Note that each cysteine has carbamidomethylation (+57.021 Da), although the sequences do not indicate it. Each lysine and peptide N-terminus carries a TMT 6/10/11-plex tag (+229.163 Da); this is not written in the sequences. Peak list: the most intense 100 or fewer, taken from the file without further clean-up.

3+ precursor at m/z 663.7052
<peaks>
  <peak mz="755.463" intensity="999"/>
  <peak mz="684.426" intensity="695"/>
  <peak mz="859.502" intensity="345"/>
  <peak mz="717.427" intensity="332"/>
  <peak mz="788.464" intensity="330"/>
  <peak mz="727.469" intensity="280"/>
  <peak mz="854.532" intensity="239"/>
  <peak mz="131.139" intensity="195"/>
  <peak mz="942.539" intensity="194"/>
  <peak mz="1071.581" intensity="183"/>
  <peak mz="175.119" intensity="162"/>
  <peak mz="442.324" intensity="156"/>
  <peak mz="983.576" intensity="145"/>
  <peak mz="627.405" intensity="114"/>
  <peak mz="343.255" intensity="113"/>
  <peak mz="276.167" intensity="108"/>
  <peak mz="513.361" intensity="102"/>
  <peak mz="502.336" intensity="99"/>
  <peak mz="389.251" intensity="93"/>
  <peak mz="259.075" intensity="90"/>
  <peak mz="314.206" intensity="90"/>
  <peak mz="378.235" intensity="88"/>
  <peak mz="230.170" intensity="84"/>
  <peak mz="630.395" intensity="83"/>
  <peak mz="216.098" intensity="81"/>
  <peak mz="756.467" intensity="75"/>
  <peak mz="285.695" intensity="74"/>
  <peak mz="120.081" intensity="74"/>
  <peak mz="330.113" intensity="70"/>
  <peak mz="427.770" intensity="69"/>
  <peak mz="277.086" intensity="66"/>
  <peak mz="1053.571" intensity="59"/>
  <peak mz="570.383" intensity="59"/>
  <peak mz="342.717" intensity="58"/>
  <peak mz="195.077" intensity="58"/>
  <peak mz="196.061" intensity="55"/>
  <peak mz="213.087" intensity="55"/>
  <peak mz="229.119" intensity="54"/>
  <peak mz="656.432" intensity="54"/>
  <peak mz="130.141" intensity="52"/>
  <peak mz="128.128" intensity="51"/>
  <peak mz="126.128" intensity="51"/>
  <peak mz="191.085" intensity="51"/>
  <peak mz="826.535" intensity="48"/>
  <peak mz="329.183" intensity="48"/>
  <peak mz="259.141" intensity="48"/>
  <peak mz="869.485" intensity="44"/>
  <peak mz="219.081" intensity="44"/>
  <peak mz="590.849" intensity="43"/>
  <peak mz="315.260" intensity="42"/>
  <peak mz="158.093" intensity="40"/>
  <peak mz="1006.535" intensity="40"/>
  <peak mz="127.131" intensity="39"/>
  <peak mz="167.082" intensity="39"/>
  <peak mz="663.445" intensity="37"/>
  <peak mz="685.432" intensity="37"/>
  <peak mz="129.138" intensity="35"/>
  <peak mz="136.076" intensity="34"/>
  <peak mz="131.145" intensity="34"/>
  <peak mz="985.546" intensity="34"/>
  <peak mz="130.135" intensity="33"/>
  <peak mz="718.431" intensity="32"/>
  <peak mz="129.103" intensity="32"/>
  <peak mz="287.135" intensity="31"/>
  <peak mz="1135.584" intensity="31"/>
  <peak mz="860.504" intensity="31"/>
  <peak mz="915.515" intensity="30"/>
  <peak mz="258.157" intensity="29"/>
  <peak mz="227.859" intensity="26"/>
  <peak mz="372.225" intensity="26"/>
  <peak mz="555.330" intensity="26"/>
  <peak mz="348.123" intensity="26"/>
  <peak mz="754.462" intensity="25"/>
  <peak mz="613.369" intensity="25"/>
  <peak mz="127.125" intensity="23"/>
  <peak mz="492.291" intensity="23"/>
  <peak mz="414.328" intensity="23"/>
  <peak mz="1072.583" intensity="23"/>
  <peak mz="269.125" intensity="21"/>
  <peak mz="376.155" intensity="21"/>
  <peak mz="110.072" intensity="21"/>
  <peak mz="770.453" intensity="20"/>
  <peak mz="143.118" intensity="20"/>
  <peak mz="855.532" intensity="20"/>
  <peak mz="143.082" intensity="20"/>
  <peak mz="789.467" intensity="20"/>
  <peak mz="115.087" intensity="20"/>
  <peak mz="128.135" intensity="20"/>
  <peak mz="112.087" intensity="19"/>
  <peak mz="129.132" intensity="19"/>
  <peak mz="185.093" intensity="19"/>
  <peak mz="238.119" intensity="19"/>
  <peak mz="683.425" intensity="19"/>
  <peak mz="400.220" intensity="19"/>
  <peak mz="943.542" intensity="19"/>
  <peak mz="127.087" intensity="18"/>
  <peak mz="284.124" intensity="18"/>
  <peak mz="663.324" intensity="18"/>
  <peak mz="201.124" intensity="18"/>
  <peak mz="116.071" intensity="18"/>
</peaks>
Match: LVAGGGAVEM[Oxidation]AASQLLTR
Probability: 99%
Not ruled out: none in contention
Modified residues: oxidation on M10
Calculated monoisotopic mass: 1988.0928 Da
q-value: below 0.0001
Source protein: T-complex protein 1 subunit gamma (CCT3, P48605)
Residues: 409-426
Species: Drosophila melanogaster
Neutral mass: 1988.094 Da
Fragment annotation: 175.119 = y1 +R; 276.167 = y2 +T; 389.251 = y3 +L; 502.336 = y4 +L; 630.395 = y5 +Q; 717.427 = y6 +S; 788.464 = y7 +A; 859.502 = y8 +A; 1006.535 = y9 +M[Oxidation]; 1135.584 = y10 +E; 343.255 = b1 +L; 442.324 = b2 +V; 513.361 = b3 +A; 570.383 = b4 +G; 627.405 = b5 +G; 684.426 = b6 +G; 755.463 = b7 +A; 854.532 = b8 +V; 983.576 = b9 +E; 158.093 = y1-NH3; 258.157 = y2-H2O; 259.141 = y2-NH3; 372.225 = y3-NH3; 613.369 = y5-NH3; 770.453 = y7-H2O; 942.539 = y9-CH4SO; 1071.581 = y10-CH4SO; 315.260 = a1; 414.328 = a2; 656.432 = a6; 727.469 = a7; 826.535 = a8; 115.087 = internal-AA-CO; 143.082 = internal-AA; 191.085 = internal-M[Oxidation]A-CO; 201.124 = internal-VE-CO; 216.098 = internal-SQ; 219.081 = internal-M[Oxidation]A; 229.119 = internal-VE; 259.075 = internal-EM[Oxidation]-H2O; 269.125 = internal-ASQ-H2O; 277.086 = internal-EM[Oxidation]; 287.135 = internal-ASQ; 329.183 = internal-SQL; 330.113 = internal-EM[Oxidation]A-H2O; 348.123 = internal-EM[Oxidation]A; 376.155 = internal-VEM[Oxidation]; 400.220 = internal-ASQL; 112.087 = imm R-NH3; 230.170 = tag ion; 126.128 = tag reporter; 127.125 = tag reporter; 127.131 = tag reporter; 128.128 = tag reporter; 128.135 = tag reporter; 129.132 = tag reporter; 129.138 = tag reporter; 130.135 = tag reporter; 130.141 = tag reporter; 131.139 = tag reporter; 131.145 = tag reporter; 685.432 = b6 iso1; 718.431 = y6 iso1; 756.467 = b7 iso1; 789.467 = y7 iso1; 855.532 = b8 iso1; 860.504 = y8 iso1; 943.542 = y9-CH4SO iso1; 1072.583 = y10-CH4SO iso1

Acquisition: Organism: Drosophila melanogaster. Conditions of this sample: extract: iPOND streptavidin pull-down of EdU-labelled nascent chromatin; multiplexed conditions: EdU pulse and thymidine chase replicates. Digestion of the proteins employed trypsin. The method of fragmentation was HCD.